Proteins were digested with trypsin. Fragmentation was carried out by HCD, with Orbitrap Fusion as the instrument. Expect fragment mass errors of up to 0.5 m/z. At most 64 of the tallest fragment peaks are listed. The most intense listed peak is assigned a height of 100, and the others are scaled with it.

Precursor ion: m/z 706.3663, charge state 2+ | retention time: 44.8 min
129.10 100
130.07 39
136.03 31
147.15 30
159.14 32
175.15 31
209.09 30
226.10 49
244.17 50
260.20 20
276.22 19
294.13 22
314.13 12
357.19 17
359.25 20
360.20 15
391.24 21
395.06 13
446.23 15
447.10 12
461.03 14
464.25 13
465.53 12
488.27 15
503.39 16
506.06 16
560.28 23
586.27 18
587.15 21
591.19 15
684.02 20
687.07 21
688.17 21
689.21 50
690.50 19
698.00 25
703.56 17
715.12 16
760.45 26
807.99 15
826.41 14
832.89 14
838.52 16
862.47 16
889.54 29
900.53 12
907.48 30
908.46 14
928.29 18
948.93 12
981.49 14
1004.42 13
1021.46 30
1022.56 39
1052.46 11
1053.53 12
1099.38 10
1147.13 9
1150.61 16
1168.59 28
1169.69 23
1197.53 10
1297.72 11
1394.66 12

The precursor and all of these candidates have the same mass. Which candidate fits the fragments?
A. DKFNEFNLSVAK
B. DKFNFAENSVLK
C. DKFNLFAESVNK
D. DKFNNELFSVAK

Option B.

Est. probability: 99%
Ions assigned: 129.10 [y1-H2O], 244.17 [b2], 689.21 [y6], 226.10 [b2-H2O], 907.48 [y8], 147.15 [y1], 1021.46 [y9], 1168.59 [y10], 760.45 [y7], 1169.69 [y10 isotope], 560.28 [y5], 391.24 [b3], 359.25 [y3], 260.20 [y2], 1150.61 [y10-H2O], 446.23 [y4], 488.27 [b4-NH3], 908.46 [y8 isotope], 1053.53 [b9]